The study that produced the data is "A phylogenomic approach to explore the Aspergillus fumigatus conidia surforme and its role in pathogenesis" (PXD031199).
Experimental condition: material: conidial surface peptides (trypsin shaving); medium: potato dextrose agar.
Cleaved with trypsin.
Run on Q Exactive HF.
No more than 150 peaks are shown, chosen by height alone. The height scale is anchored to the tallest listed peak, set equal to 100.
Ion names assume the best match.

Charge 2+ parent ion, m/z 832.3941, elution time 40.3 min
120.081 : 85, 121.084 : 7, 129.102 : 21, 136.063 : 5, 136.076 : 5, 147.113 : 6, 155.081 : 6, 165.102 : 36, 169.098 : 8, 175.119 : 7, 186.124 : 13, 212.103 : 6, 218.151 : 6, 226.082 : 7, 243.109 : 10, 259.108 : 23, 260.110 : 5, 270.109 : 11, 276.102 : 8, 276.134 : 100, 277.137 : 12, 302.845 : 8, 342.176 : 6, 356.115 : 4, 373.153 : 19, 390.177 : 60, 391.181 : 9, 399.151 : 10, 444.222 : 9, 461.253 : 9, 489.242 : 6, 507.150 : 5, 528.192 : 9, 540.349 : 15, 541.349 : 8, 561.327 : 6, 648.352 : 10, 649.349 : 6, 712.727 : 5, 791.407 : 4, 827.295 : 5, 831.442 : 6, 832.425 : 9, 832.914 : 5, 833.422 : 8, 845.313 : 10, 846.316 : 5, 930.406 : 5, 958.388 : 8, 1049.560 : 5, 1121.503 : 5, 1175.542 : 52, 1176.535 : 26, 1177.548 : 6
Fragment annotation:
ion	m/z
y1+ +K	147.113
y2+ +A	218.151
y5+ +TEL	561.327
y6+ +S	648.352
y11+	1175.542
b2+ +FQ	276.134
b3+ +N	390.177
b4+ +V	489.242
y1-H2O+	129.102
b2-NH3+	259.108
b3-NH3+	373.153
a4+	461.253
internal-PG	155.081
internal-QN	243.109
internal-PGD	270.109
internal-QNV	342.176
internal-PGDE	399.151
internal-PGDEE	528.192
immonium F	120.081
immonium F isotope	121.084
b2-NH3+ isotope	260.110
b2+ isotope	277.137
b3+ isotope	391.181
y11+ isotope	1176.535
y11+ 2nd isotope	1177.548
Sequence: FQNVPGDEESTELAK (confidence 99%)
Molecular formula: C71H110N18O28
Monoisotopic mass: 1662.7737 Da
Matched intensity: 69%
Bonds covered: 7 of 14
Measured neutral mass: 1662.774 Da
Order not fixed by the main ion series: F1-Q2, P5-E9, T11-L13